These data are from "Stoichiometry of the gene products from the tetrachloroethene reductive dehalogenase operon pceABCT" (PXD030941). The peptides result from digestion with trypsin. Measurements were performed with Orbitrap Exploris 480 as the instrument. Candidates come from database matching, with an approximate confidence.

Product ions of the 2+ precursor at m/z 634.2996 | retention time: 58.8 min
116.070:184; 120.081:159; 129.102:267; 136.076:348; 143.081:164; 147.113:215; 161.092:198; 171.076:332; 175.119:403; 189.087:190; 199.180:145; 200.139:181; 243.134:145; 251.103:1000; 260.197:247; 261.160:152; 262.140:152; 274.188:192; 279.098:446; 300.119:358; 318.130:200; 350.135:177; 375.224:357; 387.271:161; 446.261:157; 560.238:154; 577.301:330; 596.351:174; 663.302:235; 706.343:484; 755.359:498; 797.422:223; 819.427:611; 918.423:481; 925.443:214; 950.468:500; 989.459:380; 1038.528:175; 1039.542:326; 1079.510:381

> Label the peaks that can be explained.
129.10 -> y(1)-18, 147.11 -> y(1), 161.09 -> a(2), 171.08 -> b(2)-18, 189.09 -> b(2), 260.20 -> y(2), 300.12 -> b(3)-18, 318.13 -> b(3), 375.22 -> y(3), 446.26 -> y(4), 577.30 -> y(5), 706.34 -> y(6), 819.43 -> y(7), 950.47 -> y(8), 1079.51 -> y(9)

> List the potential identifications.
STEMLEMADIK (very high)

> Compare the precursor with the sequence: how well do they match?
That is an error of +0.8 ppm, since the calculated m/z is 634.2991.

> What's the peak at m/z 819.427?
The peak at m/z 819.427 is the ion y(7), which here means the last 7 residues (LEMADIK), charge 1+.

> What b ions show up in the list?
b2 and b3.

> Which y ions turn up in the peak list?
y1, y2, y3, y4, y5, y6, y7, y8 and y9.